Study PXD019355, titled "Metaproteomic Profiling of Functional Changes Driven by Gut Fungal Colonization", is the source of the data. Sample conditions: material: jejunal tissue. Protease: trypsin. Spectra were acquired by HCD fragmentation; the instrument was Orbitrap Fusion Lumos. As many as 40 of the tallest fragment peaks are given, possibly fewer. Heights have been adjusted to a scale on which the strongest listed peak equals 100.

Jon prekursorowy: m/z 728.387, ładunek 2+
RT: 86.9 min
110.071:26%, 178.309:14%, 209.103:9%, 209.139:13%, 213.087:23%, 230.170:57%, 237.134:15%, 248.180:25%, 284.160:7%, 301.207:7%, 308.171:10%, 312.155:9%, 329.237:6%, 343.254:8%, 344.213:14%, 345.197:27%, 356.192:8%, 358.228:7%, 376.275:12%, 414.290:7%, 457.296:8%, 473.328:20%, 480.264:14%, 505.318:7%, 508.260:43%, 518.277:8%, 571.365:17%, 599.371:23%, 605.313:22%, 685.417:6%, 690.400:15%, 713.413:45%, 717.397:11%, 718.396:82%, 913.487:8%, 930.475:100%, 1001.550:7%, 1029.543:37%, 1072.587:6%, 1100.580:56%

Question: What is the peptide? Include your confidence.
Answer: [TMT6plex]-DYPLPDVAHVT (99%)

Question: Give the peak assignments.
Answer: 930.48 is b6+, 718.40 is b4+, 230.17 is intact tag, 1100.58 is b8+, 508.26 is b2+, 1029.54 is b7+, 345.20 is b1+, 110.07 is imm. H, 213.09 is internal PD, 605.31 is b3+, 237.13 is internal HV, 690.40 is a4+, 480.26 is a2+, 209.14 is internal HV-CO, 308.17 is internal VAH, 209.10 is internal AH, 312.16 is internal PDV, 356.19 is y3+, 1001.55 is a7+, 1072.59 is a8+

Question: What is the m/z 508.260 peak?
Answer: Assignment for m/z 508.260: b2+, i.e. the first 2 residues (DY), charge 1+.

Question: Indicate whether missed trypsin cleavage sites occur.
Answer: It has none.